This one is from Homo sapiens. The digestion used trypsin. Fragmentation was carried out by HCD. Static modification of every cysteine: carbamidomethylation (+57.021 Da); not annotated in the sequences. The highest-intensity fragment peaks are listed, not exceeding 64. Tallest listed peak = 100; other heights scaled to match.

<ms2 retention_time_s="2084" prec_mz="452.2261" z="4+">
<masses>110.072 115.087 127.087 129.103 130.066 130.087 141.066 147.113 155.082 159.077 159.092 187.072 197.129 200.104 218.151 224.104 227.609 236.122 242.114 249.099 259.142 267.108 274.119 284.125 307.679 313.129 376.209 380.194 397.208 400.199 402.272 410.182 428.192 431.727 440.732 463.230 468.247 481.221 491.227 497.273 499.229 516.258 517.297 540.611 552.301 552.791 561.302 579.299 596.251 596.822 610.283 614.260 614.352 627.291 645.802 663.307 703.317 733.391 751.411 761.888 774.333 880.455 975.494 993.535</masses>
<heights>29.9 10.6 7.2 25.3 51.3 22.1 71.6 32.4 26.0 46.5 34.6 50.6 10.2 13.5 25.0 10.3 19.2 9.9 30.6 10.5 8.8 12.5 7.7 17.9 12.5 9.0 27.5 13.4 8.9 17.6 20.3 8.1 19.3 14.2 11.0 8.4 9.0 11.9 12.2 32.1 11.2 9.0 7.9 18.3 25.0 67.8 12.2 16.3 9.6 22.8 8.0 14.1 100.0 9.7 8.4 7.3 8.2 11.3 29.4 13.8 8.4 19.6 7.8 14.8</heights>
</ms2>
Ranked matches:
- ADPGSWAQLEHPDALAK, firm, 99%
Formula: C80H120N22O26; Monoisotopic mass: 1804.8744 Da; Share of listed intensity explained: 74%; Bonds covered: 12 of 16; Taxon: Homo sapiens; Precursor neutral mass: 1804.875 Da; Order not fixed by the main ion series: A1-D2, G4-W6, A14-L15
Peaks accounted for: 147.113 (y1), 218.151 (y2), 402.272 (y4), 517.297 (y5), 614.352 (y6), 307.679 (y6^2), 751.411 (y7), 376.209 (y7^2), 880.455 (y8), 440.732 (y8^2), 993.535 (y9), 497.273 (y9^2), 561.302 (y10^2), 596.822 (y11^2), 761.888 (y14^2), 540.611 (y15^3), 187.072 (b2), 284.125 (b3), 614.260 (b6), 129.103 (y1-18), 130.087 (y1-17), 431.727 (y8-18^2), 552.301 (y10-18^2), 552.791 (y10-17^2), 596.251 (b6-18), 159.077 (a2), 127.087 (int. PG-28), 155.082 (int. PG), 200.104 (int. AQ), 224.104 (int. PGS-18), 242.114 (int. PGS), 249.099 (int. EH-18), 267.108 (int. EH), 274.119 (int. SW), 380.194 (int. LEH), 397.208 (int. PDAL), 428.192 (int. PGSW), 468.247 (int. PDALA), 499.229 (int. PGSWA), 627.291 (int. PGSWAQ), 110.072 (Imm-H), 159.092 (Imm-W)